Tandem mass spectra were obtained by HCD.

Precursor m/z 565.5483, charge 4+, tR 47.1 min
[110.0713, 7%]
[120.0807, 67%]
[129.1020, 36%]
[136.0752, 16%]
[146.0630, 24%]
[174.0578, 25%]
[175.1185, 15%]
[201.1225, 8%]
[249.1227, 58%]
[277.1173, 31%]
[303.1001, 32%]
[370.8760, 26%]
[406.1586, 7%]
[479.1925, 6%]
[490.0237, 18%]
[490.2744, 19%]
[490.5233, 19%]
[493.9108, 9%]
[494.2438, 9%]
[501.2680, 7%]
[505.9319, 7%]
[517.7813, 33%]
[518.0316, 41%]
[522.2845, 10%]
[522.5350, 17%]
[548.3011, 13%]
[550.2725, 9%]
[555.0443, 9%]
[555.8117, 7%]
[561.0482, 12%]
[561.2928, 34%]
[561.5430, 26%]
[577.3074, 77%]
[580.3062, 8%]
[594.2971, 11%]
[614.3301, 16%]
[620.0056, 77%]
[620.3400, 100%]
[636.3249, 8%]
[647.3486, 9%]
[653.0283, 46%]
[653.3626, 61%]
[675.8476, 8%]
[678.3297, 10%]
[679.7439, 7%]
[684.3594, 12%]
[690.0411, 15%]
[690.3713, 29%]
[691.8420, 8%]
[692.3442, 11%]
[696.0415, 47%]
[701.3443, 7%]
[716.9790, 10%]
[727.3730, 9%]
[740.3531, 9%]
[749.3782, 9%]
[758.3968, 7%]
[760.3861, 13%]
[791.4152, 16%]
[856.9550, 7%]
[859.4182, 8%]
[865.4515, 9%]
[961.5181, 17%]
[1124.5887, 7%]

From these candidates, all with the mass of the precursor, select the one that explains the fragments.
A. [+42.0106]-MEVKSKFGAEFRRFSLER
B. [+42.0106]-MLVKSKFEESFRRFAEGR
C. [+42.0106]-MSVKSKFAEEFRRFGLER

Answer: A, [+42.0106]-MEVKSKFGAEFRRFSLER.

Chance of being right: 99%
Annotated peaks:
175.12 → y1
555.81 → y8^2
370.88 → y8^3
684.36 → y11^2
548.30 → y13^3
865.45 → y14^2
577.31 → y14^3
620.01 → y15^3
653.03 → y16^3
490.02 → y16^4
696.04 → y17^3
522.28 → y17^4
174.06 → b1
303.10 → b2
675.85 → y11-NH3^2
749.38 → y12-NH3^2
727.37 → b6-H2O
146.06 → a1
561.05 → p-H2O^4
561.29 → p-NH3^4
201.12 → int SL
249.12 → int EF-CO
277.12 → int EF
120.08 → immonium F
490.27 → y16^4 isotope
490.52 → y16^4 2nd isotope
522.54 → y17^4 isotope
561.54 → p-NH3^4 isotope
620.34 → y15^3 isotope
653.36 → y16^3 isotope